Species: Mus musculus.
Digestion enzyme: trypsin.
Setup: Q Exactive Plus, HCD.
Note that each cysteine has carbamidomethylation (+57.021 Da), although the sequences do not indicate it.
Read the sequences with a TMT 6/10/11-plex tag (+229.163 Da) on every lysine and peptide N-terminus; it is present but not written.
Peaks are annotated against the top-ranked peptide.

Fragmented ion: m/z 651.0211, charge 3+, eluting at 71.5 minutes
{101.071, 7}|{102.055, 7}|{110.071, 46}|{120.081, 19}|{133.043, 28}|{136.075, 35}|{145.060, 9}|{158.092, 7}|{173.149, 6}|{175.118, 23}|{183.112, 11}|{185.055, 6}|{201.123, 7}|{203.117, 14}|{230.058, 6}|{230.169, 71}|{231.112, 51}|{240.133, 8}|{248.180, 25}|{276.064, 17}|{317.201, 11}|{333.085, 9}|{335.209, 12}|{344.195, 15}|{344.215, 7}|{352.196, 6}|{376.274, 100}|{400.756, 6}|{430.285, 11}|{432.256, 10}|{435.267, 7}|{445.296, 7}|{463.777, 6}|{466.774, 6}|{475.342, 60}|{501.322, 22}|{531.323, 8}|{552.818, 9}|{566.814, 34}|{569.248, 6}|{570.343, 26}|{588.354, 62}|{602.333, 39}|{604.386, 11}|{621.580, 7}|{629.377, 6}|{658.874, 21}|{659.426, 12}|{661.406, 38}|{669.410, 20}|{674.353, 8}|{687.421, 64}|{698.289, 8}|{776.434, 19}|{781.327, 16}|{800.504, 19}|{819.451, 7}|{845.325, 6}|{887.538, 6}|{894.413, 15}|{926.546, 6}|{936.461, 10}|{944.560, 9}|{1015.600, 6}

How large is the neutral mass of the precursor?
Take the m/z, subtract 1.00728, multiply what remains by 3, and you get 1950.041 Da.

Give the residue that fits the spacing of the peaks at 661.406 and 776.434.
The spacing comes out at 115.028. That corresponds to aspartate (D), residue mass 115.027.

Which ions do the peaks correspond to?
376.274	y1 +K
475.342	y2 +V
604.386	y3 +E
661.406	y4 +G
776.434	y5 +D
936.461	y6 +C
317.201	b1 +S
430.285	b2 +L
501.322	b3 +A
588.354	b4 +S
687.421	b5 +V
800.504	b6 +L
887.538	b7 +S
944.560	b8 +G
1015.600	b9 +A
570.343	b4-H2O
669.410	b5-H2O
926.546	b8-H2O
659.426	a5
145.060	int(SG)
183.112	int(LS-H2O)
201.123	int(LS)
276.064	int(CD)
333.085	int(CDG)
102.055	immonium E
133.043	immonium C(cam)
230.169	whole tag

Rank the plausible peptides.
{"SLASVLSGACDGEVK": 0.99}